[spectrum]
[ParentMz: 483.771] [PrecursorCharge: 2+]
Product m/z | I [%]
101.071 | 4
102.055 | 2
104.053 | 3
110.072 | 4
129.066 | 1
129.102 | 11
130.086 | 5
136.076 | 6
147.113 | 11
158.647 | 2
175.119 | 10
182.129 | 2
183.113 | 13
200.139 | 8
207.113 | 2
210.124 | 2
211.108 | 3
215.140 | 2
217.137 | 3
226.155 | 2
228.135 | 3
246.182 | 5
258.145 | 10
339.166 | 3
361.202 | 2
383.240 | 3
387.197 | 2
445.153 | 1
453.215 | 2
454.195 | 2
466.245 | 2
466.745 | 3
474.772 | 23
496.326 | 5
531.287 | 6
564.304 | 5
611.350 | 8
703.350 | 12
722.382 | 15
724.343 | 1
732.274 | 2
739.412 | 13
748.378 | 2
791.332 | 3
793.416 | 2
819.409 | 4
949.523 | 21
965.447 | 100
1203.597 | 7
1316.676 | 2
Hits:
1. QVQDLHVK, very strong, 99%
Modified residues: none
Formula: C42H71N13O13
Bonds covered: 6 of 7
From protein: Protein Hook homolog 1 (HOOK1, Q9UJC3)
Protein positions: 377-384
Protein's organism: Homo sapiens
Measured neutral mass: 965.527 Da
Residues whose order the peaks leave open: Q1-V2
Identified fragments:
474.772	precursor-H2O++
722.382	y6-NH3
739.412	y6
703.350	b6-H2O
129.102	y1-H2O
147.113	y1
611.350	y5
200.139	a2
130.086	y1-NH3
246.182	y2
496.326	y4
101.071	a1
110.072	imm H
228.135	b2
211.108	b2-NH3
339.166	b3-NH3
383.240	y3
361.202	y6-H2O++
454.195	b4-NH3
210.124	b2-H2O
453.215	b4-H2O

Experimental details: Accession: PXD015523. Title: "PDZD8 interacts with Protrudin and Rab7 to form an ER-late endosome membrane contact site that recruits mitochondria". Origin (species): Homo sapiens. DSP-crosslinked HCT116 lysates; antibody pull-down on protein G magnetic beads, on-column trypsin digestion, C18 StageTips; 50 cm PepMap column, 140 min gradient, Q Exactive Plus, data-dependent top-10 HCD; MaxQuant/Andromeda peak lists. Conditions of this sample: strain: HCT116; material: cells; treatment: DSP crosslinking; extract: immunoprecipitation, on-bead tryptic digest. Proteolytic enzyme: trypsin. Instrument = Q Exactive Plus. Where isotope peaks gave a fragment's charge, it was converted to its singly charged m/z.